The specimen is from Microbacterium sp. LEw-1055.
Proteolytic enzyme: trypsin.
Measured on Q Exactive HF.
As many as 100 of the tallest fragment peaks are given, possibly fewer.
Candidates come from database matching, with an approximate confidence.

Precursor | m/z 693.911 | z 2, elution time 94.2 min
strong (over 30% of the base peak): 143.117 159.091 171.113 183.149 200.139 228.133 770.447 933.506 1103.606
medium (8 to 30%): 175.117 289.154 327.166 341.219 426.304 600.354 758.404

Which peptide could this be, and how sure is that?
LGIGIYGLSPIAGR
Match confidence: 99%

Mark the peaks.
933.51 → y9
228.13 → int GIG
770.45 → y8
143.12 → a2
171.11 → b2
1103.61 → y11
175.12 → y1
341.22 → b4
600.35 → y6

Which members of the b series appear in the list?
b2 and b4.